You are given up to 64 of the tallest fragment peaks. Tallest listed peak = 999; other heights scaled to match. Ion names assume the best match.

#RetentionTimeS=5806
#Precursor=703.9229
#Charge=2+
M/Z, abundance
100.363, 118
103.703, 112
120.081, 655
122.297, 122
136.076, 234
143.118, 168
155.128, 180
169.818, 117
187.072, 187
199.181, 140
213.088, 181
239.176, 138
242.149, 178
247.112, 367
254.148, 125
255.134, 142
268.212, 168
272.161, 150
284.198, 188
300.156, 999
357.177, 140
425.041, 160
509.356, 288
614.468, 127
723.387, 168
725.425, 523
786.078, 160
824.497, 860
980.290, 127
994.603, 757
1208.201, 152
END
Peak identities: b3 300.156 | y7 824.497 | y9 994.603 | y6 725.425 | y4 509.356 | internal LLG 284.198 | b2 187.072 | y1 155.128 | internal LQ 242.149 | y2 268.212 | a3 272.161
Candidate peptides:
  ADLLGIVSELQLK(+8) 0.99
Mods: a heavy SILAC label on K13
Elemental formula: C57[13C]6H111N13[15N]2O20
Monoisotopic mass: 1405.8272 Da
Precursor mass error: +2.9 ppm
Matched intensity: 55%
Bond coverage: 8 of 12
Protein: Optineurin (OPTN, Q96CV9)
Organism: Homo sapiens

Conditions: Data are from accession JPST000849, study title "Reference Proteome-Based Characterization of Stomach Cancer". Source organism: Homo sapiens. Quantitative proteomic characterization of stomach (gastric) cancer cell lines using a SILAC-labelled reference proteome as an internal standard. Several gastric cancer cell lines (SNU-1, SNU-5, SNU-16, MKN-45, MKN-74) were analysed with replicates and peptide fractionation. Gastric cancer cell lysates mixed with a heavy SILAC-labelled reference proteome, digested, peptides fractionated, and fractions analysed by LC-MS/MS on a Q Exactive. Experimental condition: strain: SNU-16; material: cells; health: stomach cancer; fraction: fraction 6. Digestion: trypsin. Which instrument and fragmentation? Q Exactive and HCD.